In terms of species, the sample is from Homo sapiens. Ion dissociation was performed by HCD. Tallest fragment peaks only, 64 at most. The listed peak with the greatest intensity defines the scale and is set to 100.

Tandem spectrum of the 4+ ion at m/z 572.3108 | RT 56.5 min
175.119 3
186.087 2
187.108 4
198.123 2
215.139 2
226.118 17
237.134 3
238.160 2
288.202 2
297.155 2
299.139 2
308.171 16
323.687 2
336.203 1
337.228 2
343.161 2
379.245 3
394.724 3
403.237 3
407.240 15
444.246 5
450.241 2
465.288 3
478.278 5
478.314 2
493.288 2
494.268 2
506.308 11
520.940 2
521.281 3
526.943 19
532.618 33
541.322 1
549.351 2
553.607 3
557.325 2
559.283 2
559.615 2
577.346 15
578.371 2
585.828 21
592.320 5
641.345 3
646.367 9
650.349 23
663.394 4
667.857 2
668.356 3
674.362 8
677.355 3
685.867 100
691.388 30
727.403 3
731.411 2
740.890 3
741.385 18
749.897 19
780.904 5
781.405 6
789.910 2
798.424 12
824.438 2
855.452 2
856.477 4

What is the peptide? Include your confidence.
VAHVVANPQAEGQLQWLNRR
Match confidence: confident

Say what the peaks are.
y1 +R at 175.119, y7^2+ at 493.288, y9^2+ +GQ at 585.828, y10^2+ +E at 650.349, y11^2+ +A at 685.867, y12^2+ +Q at 749.897, y13^2+ +P at 798.424, y13^3+ at 532.618, y14^2+ +N at 855.452, b3 +VAH at 308.171, b4 +V at 407.240, b5 +V at 506.308, b6 +A at 577.346, b7 +N at 691.388, b8^2+ +P at 394.724, b10^2+ +QA at 494.268, y4-17 at 541.322, y5-17 at 727.403, y10-18^2+ at 641.345, y11-17^2+ at 677.355, y12-18^2+ at 740.890, y12-17^2+ at 741.385, y13-17^2+ at 789.910, b7-17 at 674.362, b9-17^2+ at 450.241, a4 at 379.245, a5 at 478.314, a6 at 549.351, a7 at 663.394, int AN at 186.087, int PQ-28 at 198.123, int PQ at 226.118, int HV at 237.134, int PQA at 297.155, int HVV at 336.203

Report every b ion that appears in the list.
b3, b4, b5, b6, b7, b8 and b10.